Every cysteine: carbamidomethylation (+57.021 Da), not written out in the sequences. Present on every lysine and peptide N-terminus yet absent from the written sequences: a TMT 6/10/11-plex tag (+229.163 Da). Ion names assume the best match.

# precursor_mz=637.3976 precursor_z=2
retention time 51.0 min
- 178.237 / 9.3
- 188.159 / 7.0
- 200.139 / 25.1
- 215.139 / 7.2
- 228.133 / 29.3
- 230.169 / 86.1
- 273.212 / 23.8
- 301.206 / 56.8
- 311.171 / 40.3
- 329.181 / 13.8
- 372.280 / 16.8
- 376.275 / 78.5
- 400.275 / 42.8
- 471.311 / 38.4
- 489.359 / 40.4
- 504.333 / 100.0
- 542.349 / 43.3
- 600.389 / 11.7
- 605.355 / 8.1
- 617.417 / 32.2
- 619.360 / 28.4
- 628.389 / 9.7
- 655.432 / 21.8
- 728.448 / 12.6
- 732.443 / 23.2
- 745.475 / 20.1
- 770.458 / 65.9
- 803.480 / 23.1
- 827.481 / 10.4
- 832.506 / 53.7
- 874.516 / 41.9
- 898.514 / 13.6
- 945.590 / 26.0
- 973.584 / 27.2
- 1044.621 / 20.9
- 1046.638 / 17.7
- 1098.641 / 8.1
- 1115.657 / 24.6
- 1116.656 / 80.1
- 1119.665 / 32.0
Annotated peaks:
  230.17 whole tag
  273.21 a1
  301.21 b1
  372.28 a2
  376.28 y1
  400.28 b2
  471.31 b3
  504.33 y3
  542.35 b4
  619.36 y4
  628.39 prec-H2O++
  655.43 b5
  732.44 y5
  770.46 b6
  803.48 y6
  827.48 b7
  874.52 y7
  898.51 b8
  973.58 y8
Top hit: AVAALDGAK - very strong
PTMs: only the fixed ones | Error: -0.1 ppm | Share of listed intensity explained: 59% | Species: Felis catus | Observed mass: 1272.781 Da | Order not fixed by the main ion series: none

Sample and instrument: The sample derives from Felis catus. Recorded for this sample: material: kidney cortex. The digesting enzyme was trypsin. Mass spectrometer used: Orbitrap Fusion Lumos.